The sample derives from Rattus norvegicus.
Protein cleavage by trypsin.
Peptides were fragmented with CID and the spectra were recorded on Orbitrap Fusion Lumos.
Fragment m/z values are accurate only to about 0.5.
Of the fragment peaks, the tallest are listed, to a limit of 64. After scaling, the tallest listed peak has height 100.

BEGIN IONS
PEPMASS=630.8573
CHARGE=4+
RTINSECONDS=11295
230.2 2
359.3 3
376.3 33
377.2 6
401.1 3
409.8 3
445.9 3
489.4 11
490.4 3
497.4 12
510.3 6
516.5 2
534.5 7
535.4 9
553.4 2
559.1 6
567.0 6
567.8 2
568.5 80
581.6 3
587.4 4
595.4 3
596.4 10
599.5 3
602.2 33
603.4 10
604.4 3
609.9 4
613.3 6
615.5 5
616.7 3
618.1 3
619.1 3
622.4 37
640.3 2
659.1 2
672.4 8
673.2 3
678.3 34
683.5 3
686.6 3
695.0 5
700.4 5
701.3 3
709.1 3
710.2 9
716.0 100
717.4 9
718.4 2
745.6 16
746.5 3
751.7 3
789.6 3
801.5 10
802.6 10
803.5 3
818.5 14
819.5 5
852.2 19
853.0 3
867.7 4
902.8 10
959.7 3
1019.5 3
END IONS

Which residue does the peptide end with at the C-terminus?
K = lysine.

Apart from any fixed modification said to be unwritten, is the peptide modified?
The answer is yes: a TMT 6/10/11-plex tag on the N-terminus, a TMT 6/10/11-plex tag on K9 and a TMT 6/10/11-plex tag on K16.

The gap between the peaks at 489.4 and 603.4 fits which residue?
With a residue mass of 114.0, asparagine (N) matches the gap of 114.0.

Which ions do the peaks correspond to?
y1 +K[TMT6plex] 376.3
y2 +L 489.4
y3 +N 603.4
y4 +N 717.4
y5 +T 818.5
y8(2+) +K[TMT6plex]NV 695.0
b7 1019.5
b9(2+) +LK[TMT6plex] 745.6
b11(2+) +NV 852.2
b12(2+) +T 902.8
y5-NH3 801.5
y1 13C 377.2
y2 13C 490.4
y3 13C 604.4
y4 13C 718.4
y5 13C 819.5

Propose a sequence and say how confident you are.
1. [TMT6plex]-SSDLEEELK[TMT6plex]NVTNNLK[TMT6plex] [99%]

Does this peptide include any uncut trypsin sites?
1, C-terminal to K9.